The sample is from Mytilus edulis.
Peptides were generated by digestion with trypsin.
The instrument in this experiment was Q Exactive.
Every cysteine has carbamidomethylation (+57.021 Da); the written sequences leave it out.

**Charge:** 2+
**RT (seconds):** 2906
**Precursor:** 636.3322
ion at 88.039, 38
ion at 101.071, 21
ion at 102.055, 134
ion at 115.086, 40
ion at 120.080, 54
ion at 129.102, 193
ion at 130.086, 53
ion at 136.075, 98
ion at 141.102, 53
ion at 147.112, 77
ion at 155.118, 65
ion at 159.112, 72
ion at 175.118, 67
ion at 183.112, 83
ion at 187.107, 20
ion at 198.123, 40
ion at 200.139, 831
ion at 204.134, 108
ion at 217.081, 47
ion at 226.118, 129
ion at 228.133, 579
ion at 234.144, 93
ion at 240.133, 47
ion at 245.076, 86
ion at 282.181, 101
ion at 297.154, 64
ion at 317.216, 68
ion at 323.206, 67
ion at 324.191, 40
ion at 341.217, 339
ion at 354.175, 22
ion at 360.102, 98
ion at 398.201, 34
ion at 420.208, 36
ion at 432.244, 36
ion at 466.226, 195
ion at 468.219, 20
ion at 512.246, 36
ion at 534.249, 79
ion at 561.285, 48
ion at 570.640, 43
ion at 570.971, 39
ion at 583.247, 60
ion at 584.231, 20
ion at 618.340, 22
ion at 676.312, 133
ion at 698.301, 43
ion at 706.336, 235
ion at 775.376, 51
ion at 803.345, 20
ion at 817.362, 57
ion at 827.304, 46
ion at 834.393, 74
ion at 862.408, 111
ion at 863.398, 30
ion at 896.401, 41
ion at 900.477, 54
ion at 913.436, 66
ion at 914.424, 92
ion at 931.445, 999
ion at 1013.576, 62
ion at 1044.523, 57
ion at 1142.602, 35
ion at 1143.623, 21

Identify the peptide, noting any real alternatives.
NLIPQATNGESK - secure, 99%

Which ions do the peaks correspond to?
101.07 = imm Q, 102.06 = imm E, 129.10 = y1-H2O, 130.09 = y1-NH3, 147.11 = y1, 198.12 = internal PQ-CO, 200.14 = a2, 217.08 = internal ES, 226.12 = internal PQ, 228.13 = b2, 234.14 = y2, 297.15 = internal PQA, 323.21 = b3-H2O, 324.19 = b3-NH3, 341.22 = b3, 398.20 = internal PQAT, 420.21 = y4, 466.23 = y9²⁺, 512.25 = internal PQATN, 534.25 = y5, 706.34 = y7, 817.36 = y8-NH3, 834.39 = y8, 913.44 = y9-H2O, 914.42 = y9-NH3, 931.45 = y9, 1044.52 = y10

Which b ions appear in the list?
b2 and b3.

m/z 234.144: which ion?
At m/z 234.144: y2, corresponding to the last 2 residues (SK), charge 1+.